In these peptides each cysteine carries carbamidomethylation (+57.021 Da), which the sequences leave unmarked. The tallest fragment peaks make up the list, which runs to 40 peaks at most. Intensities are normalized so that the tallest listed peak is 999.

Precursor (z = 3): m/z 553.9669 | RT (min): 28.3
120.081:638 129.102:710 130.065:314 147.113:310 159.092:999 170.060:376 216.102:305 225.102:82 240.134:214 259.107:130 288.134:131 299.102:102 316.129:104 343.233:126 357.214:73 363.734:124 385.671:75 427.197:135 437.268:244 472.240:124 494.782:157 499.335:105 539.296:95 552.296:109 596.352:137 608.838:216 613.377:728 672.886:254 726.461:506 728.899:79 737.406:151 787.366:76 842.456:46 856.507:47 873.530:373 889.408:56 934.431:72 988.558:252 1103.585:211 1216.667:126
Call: WEKLDN[+0.9840]FINRPVK (0.99)
Calculated monoisotopic mass: 1658.8780 Da; Error: +0.5 ppm; Matched intensity: 82%; Bond coverage: 11 of 12; Source protein: Bifunctional ligase/repressor BirA (birA, P06709); Location: 265-277; Measured neutral mass: 1658.879 Da; Stretches of unproven order: P11-V12
Peak identities:
159.092 immonium W
613.377 y5
129.102 y1-18
120.081 immonium F
726.461 y6
873.530 y7
147.113 y1
672.886 y11^2+
988.558 y8
437.268 y7^2+
608.838 y10^2+
1103.585 y9
494.782 y8^2+
737.406 y12^2+
596.352 y5-17
427.197 b3-17
288.134 a2
343.233 y3
1216.667 y10
363.734 y6^2+
472.240 internal-KLDN[+0.9840]
552.296 y9^2+
499.335 y4
316.129 b2
539.296 b4-18
728.899 y12-17^2+
787.366 b6
385.671 b6-17^2+
357.214 internal-KLD
934.431 b7
856.507 y7-17

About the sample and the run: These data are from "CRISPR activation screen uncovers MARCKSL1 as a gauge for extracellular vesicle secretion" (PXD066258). The sample derives from Homo sapiens. The digestion used trypsin. Fragmentation type: HCD.